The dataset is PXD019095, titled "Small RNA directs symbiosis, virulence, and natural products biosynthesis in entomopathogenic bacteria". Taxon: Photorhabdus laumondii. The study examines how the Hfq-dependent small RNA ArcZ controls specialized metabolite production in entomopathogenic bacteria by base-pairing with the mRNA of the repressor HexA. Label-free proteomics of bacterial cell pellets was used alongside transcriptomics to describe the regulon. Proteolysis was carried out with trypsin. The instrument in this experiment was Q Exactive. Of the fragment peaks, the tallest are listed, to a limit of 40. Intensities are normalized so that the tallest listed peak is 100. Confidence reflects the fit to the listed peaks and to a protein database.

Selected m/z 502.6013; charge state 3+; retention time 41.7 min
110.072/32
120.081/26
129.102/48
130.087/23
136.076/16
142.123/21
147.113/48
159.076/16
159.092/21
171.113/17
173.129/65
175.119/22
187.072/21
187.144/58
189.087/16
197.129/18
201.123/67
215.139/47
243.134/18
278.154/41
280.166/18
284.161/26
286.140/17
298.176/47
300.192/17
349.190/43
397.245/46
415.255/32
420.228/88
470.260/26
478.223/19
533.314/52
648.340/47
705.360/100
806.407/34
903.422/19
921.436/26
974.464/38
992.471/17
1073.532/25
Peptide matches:
* LTTVVADTGDIAAMK, 0.99
Mods: none; Theoretical neutral mass: 1504.7807 Da; Error: +0.9 ppm; Share of listed intensity explained: 81%; Bonds covered: 12 of 14
Peak annotations: 705.360: y7, 420.228: y4, 201.123: TV internal, 173.129: TV-CO internal, 187.144: a2, 533.314: y5, 147.113: y1, 129.102: y1-H2O, 298.176: b3-H2O, 215.139: b2, 648.340: y6, 397.245: b4-H2O, 349.190: y3, 278.154: y2, 974.464: y10-H2O, 806.407: y8, 415.255: b4, 921.436: y9, 1073.532: y11-H2O, 130.087: y1-NH3, 187.072: AD internal, 903.422: y9-H2O, 197.129: b2-H2O, 992.471: y10, 300.192: TVV internal, 286.140: VAD internal, 171.113: VA internal, 159.076: TG internal